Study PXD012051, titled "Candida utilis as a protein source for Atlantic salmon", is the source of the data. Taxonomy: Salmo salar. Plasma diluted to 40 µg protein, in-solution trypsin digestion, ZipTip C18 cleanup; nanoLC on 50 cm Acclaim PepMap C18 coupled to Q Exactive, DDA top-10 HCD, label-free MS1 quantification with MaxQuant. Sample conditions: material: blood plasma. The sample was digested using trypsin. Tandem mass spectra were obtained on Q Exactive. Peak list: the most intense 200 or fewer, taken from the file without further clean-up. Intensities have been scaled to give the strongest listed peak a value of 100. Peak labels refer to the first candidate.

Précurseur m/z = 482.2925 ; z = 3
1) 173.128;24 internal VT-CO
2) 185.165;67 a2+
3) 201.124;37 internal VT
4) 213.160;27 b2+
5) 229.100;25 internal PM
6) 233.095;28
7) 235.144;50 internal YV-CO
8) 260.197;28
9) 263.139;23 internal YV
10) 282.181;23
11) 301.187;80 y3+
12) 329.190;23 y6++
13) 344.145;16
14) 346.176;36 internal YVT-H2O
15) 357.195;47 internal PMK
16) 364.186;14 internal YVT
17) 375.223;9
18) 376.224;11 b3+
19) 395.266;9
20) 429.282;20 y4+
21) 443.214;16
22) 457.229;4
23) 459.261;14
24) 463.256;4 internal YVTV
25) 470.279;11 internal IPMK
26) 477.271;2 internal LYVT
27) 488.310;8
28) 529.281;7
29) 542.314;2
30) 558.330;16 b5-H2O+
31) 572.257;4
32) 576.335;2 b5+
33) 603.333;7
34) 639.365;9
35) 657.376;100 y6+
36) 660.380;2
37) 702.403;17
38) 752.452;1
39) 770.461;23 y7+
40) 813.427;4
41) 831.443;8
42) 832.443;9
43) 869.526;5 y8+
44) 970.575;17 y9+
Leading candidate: VLYVTVIPMKPGK [99%]
PTMs: none; Error: +2.3 ppm; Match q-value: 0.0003; Protein: Complement C3 (LOC106569365, A0A1S3LZ12); Residues: 885-897; Observed mass: 1443.856 Da; Order not shown by the fragments: V1-L2, P8-M9, P11-K13